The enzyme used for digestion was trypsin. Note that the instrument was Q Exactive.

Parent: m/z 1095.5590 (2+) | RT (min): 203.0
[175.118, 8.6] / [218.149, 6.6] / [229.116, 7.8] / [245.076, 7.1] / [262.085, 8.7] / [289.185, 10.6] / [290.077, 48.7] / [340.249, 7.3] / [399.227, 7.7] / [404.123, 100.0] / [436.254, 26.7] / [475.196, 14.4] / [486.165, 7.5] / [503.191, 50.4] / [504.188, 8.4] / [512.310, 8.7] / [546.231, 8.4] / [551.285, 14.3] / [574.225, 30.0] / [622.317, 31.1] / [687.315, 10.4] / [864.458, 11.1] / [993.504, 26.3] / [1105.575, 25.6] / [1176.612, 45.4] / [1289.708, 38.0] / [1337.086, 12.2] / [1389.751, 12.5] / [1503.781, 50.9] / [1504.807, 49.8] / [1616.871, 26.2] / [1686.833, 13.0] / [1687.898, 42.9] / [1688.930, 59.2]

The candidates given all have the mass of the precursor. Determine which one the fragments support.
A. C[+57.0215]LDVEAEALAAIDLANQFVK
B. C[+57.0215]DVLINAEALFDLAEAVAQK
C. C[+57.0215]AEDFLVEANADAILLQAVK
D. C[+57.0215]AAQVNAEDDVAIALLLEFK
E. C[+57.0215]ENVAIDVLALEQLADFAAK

Candidate E.

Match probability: 0.99
Ions assigned: 218.15 is y2; 289.19 is y3; 436.25 is y4; 551.29 is y5; 622.32 is y6; 1105.58 is y10; 1176.61 is y11; 1289.71 is y12; 1503.78 is y14; 1616.87 is y15; 1687.90 is y16; 290.08 is b2; 404.12 is b3; 503.19 is b4; 574.23 is b5; 687.32 is b6; 486.17 is b4-NH3; 262.09 is a2; 475.20 is a4; 546.23 is a5; 229.12 is internal ID